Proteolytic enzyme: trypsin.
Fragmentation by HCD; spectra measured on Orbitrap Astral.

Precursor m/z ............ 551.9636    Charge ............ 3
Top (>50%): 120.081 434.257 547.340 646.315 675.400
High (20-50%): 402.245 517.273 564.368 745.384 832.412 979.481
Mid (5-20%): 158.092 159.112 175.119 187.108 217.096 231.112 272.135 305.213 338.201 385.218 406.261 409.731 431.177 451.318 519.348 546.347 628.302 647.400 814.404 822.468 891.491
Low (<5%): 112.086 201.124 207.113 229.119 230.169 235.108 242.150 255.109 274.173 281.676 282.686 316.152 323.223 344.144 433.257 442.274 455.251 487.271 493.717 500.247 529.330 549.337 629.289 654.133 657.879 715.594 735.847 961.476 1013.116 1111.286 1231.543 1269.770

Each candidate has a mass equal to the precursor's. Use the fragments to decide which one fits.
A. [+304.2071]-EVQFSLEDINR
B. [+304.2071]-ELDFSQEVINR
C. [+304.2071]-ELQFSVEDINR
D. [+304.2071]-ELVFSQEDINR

It's C: [+304.2071]-ELQFSVEDINR. Matched b and y ions: 5 for A, 4 for B, 11 for C and 6 for D.

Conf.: 0.99
Peak identities: 175.119 y1 +R; 402.245 y3 +IN; 517.273 y4 +D; 646.315 y5 +E; 745.384 y6 +V; 832.412 y7 +S; 979.481 y8 +F; 434.257 b1 +[+304.2071]-E; 547.340 b2 +L; 675.400 b3 +Q; 822.468 b4 +F; 158.092 y1-NH3; 272.135 y2-NH3; 385.218 y3-NH3; 500.247 y4-NH3; 628.302 y5-H2O; 629.289 y5-NH3; 814.404 y7-H2O; 961.476 y8-H2O; 529.330 b2-H2O; 891.491 b5-H2O; 406.261 a1; 519.348 a2; 647.400 a3; 159.112 int SV-CO; 187.108 int SV; 201.124 int VE-CO; 207.113 int FS-CO; 217.096 int FS-H2O; 229.119 int VE; 235.108 int FS; 242.150 int LQ; 316.152 int SVE; 344.144 int VED; 431.177 int SVED; 112.086 imm. R-NH3; 120.081 imm. F; 305.213 intact tag